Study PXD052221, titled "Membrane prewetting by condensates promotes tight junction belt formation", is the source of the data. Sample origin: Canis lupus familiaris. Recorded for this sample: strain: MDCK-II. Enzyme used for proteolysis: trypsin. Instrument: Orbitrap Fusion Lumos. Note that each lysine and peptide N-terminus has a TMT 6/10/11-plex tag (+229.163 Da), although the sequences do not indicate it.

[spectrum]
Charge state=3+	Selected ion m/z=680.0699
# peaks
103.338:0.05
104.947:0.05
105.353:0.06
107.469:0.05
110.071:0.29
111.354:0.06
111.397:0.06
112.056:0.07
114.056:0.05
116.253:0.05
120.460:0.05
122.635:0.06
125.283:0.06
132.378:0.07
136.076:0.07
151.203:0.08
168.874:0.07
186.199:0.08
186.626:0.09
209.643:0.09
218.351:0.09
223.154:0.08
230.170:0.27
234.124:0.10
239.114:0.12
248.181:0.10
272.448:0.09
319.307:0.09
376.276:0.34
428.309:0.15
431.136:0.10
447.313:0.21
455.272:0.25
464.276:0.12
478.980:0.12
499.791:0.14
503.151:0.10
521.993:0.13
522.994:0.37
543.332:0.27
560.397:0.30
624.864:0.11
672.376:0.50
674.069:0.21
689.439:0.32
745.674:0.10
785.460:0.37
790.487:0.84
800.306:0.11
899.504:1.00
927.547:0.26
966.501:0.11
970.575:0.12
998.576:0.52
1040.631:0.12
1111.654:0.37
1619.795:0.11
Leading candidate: VVDELNVLHTELAK
Estimated probability: 99%
Formula: C86[13C]8H158N20[15N]2O27 | Precursor mass error: +0.1 ppm | Matched intensity: 69% | Backbone bonds with an ion: 12 of 13
Labelled peaks:
| m/z | ion |
|---|---|
| 110.071 | H immonium |
| 230.170 | tag ion |
| 239.114 | HT internal |
| 376.276 | y1 |
| 428.309 | b2 |
| 447.313 | y2 |
| 455.272 | y6-H2O++ |
| 464.276 | y6++ |
| 543.332 | b3 |
| 560.397 | y3 |
| 624.864 | b9++ |
| 672.376 | b4 |
| 674.069 | prec-H2O+++ |
| 689.439 | y4 |
| 785.460 | b5 |
| 790.487 | y5 |
| 899.504 | b6 |
| 927.547 | y6 |
| 970.575 | a7 |
| 998.576 | b7 |
| 1040.631 | y7 |
| 1111.654 | b8 |